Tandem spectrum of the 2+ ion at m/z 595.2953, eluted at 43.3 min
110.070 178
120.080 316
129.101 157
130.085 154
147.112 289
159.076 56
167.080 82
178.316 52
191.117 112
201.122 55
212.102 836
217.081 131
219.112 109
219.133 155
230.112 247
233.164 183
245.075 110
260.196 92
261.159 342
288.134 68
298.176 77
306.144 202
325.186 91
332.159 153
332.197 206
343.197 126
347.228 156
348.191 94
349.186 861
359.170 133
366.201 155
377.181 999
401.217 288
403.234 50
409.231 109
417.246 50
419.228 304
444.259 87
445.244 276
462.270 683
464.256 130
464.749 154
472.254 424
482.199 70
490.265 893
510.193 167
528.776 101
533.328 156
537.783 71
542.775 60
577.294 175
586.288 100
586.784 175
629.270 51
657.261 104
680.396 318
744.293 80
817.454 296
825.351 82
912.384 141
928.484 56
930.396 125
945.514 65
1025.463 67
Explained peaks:
* 147.112 = y1+
* 260.196 = y2+
* 347.228 = y3+
* 533.328 = y5+
* 680.396 = y6+
* 817.454 = y7+
* 409.231 = y7++
* 945.514 = y8+
* 537.783 = y9++
* 245.075 = b2+
* 510.193 = b4+
* 657.261 = b5+
* 744.293 = b6+
* 930.396 = b8+
* 129.101 = y1-H2O+
* 130.085 = y1-NH3+
* 928.484 = y8-NH3+
* 464.256 = y8-H2O++
* 464.749 = y8-NH3++
* 528.776 = y9-H2O++
* 825.351 = b7-H2O+
* 912.384 = b8-H2O+
* 1025.463 = b9-H2O+
* 217.081 = a2+
* 482.199 = a4+
* 629.270 = a5+
* 586.288 = precursor-H2O++
* 586.784 = precursor-NH3++
* 110.070 = imm(H)
* 120.080 = imm(F)
Interpretation: DEQHFSVSLK (very high, 99%)
Elemental formula: C52H80N14O18
Error: -1.2 ppm
Backbone bonds with an ion: 9 of 9
Residues whose order the peaks leave open: none

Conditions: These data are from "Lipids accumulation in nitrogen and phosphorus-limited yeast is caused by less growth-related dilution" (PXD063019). The study's record names Yarrowia lipolytica and Rhodotorula toruloides. Recorded for this sample: strain: IFO0880; material: cells; method: label-free data-dependent acquisition, Orbitrap Fusion Lumos. The peptides result from digestion with trypsin. Precursors were fragmented using HCD.